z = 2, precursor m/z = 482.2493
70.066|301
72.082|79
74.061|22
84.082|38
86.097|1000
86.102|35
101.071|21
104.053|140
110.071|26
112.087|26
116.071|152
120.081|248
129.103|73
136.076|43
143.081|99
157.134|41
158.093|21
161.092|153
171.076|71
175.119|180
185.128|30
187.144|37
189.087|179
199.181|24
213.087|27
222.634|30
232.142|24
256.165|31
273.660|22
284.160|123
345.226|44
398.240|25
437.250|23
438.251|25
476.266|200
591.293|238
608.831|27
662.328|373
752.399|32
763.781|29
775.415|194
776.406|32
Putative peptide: STLADMVAR
Certainty: high
Also possible: -
Modified residues: none | Chemical formula: C39H70N12O14S | Precursor mass error: -1.5 ppm | Matched intensity: 69% | Cleavages seen: 6 of 8 | Source protein: MarR-family transcriptional regulator (CCNA_03791, A0A0H3CD78) | Location: 73-81 | Order taken from the database: S1-T2, V7-A8
Fragment annotation:
* 72.082 = immonium V
* 74.061 = immonium T
* 86.097 = immonium L/I
* 104.053 = immonium M
* 112.087 = immonium R-NH3
* 157.134 = int. LA-CO
* 158.093 = y1-NH3
* 161.092 = a2
* 171.076 = b2-H2O
* 175.119 = y1
* 185.128 = int. LA
* 189.087 = b2
* 284.160 = b3-H2O
* 345.226 = y3
* 476.266 = y4
* 591.293 = y5
* 662.328 = y6
* 775.415 = y7

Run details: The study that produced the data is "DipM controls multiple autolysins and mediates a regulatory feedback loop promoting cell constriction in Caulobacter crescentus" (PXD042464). The sample comes from Caulobacter vibrioides. Conditions of this sample: strain: NA1000 derivative; material: cells; extract: anti-FLAG co-immunoprecipitation after formaldehyde crosslinking. Protease used: trypsin. Tandem mass spectra were obtained on Q Exactive Plus by means of HCD fragmentation.